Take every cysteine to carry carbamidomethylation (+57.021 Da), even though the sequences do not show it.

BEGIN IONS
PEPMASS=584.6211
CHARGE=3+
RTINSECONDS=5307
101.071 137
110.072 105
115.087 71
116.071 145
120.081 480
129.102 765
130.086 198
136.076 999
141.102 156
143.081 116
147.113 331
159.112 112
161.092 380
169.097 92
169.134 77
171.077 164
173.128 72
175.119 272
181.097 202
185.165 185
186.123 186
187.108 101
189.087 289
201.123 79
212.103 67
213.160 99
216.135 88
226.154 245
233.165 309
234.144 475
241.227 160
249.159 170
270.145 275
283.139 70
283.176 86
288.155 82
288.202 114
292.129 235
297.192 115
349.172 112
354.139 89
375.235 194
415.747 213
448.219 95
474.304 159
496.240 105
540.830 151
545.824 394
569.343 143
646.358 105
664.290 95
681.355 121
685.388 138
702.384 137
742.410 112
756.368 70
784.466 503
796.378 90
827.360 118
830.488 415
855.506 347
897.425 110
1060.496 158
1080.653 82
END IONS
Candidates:
- TSVLYQYTDGKFN(deam)SK (confident)
Molecular formula: C79H118N18O27
Error: +0.1 ppm
Backbone bonds with an ion: 10 of 14
Source protein: Ras-related protein Rab-27A (RAB27A, P51159)
Residues: 23-37
Species: Homo sapiens
Precursor neutral mass: 1750.841 Da
Labelled peaks:
101.071,Imm-Q
120.081,Imm-F
129.102,y1-H2O+
130.086,y1-NH3+
136.076,Imm-Y
147.113,y1+
161.092,a2+
171.077,b2-H2O+
189.087,b2+
216.135,y2-H2O+
234.144,y2+
270.145,b3-H2O+
288.155,b3+
349.172,y3+
448.219,internal DGKF
496.240,y4+
681.355,y6+
796.378,y7+
897.425,y8+
1060.496,y9+

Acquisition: Sample: Homo sapiens. Conditions of this sample: material: peripheral blood mononuclear cells; treatment: untreated control; extract: cytoplasmic proteins; method: LC-MS/MS, Q Exactive. Digestion was done with trypsin. Frag. method: HCD.